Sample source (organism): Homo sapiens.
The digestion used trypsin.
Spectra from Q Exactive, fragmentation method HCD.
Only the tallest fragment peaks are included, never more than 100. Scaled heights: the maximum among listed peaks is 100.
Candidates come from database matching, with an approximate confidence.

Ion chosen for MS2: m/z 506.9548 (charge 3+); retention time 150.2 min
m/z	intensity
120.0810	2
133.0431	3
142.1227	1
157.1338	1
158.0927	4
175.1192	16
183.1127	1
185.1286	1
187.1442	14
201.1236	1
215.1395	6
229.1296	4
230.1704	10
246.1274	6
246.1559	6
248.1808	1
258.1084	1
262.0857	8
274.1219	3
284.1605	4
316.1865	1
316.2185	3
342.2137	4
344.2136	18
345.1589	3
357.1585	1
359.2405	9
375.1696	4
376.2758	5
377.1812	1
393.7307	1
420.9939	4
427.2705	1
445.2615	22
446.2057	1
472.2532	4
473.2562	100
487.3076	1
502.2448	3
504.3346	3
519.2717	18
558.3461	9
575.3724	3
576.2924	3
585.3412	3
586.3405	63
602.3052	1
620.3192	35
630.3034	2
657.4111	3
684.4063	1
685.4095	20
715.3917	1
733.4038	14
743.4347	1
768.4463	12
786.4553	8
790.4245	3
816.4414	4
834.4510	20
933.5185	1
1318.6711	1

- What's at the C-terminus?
  Arginine [R].

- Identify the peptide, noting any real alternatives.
  [+229.1629]-NELVTLTC[+57.0215]LAR (confidence 0.99)

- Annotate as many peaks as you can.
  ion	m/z
y(1)	175.1192
y(2)	246.1559
y(3)	359.2405
y(4)	519.2717
y(5)	620.3192
y(6)	733.4038
y(7)	834.4510
y(8)	933.5185
b(1)	344.2136
b(2)	473.2562
b(3)	586.3405
b(4)	685.4095
b(5)	786.4553
y(1)-NH3	158.0927
y(2)-NH3	229.1296
y(3)-NH3	342.2137
y(4)-NH3	502.2448
y(5)-H2O	602.3052
y(6)-H2O	715.3917
y(7)-H2O	816.4414
b(5)-H2O	768.4463
a(1)	316.2185
a(2)	445.2615
a(3)	558.3461
a(4)	657.4111
LA-CO internal	157.1338
VT-H2O internal	183.1127
LA internal	185.1286
TL-CO internal	187.1442
VT internal	201.1236
TL internal	215.1395
C[+57.0215]L-CO internal	246.1274
TC[+57.0215] internal	262.0857
C[+57.0215]L internal	274.1219
TLT internal	316.1865
C[+57.0215]LA internal	345.1589
LTC[+57.0215]-H2O internal	357.1585
LTC[+57.0215] internal	375.1696
TC[+57.0215]LA internal	446.2057
Imm-C(cam)	133.0431
intact tag	230.1704

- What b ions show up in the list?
  b1, b2, b3, b4 and b5.

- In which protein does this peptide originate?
  Immunoglobulin alpha-2 heavy chain (P0DOX2), residues 345 to 355; it is shared, with other genes numbering 2.

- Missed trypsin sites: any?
  None were missed.